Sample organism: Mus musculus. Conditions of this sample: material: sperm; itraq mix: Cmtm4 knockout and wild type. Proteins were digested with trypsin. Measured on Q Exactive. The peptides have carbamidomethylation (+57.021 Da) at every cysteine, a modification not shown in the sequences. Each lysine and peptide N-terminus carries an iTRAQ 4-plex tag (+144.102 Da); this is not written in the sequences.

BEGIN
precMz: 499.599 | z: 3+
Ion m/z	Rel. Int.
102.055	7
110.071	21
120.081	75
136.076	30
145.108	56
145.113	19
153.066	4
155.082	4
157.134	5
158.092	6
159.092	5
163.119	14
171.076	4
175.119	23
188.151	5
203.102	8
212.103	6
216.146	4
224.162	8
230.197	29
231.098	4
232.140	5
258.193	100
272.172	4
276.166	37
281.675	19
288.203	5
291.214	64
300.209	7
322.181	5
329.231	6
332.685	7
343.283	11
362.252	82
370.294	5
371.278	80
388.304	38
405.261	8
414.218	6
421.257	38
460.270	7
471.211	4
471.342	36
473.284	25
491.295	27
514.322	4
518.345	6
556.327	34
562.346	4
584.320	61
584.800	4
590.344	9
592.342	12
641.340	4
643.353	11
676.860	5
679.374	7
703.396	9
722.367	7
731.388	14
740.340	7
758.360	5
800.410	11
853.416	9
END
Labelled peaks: 291.214 y(1) +K, 362.252 y(2) +A, 491.295 y(3) +E, 592.342 y(4) +T, 679.374 y(5) +S, 258.193 b(1) +I, 421.257 b(2) +Y, 584.320 b(3) +Y, 731.388 b(4) +F, 473.284 y(3)-H2O, 800.410 b(5)-H2O, 230.197 a(1), 556.327 a(3), 703.396 a(4), 203.102 int(TE-CO), 231.098 int(TE), 102.055 imm E, 120.081 imm F, 136.076 imm Y, 145.108 cleaved tag
Match: IYYFSSTEAK
Probability: 99%
Modifications: only the fixed ones
Chemical formula: C65[13C]6H105N13[15N]2O20
Calculated mass: 1495.7802 Da
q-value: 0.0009
Organism: Mus musculus
Residues the ladder does not order: none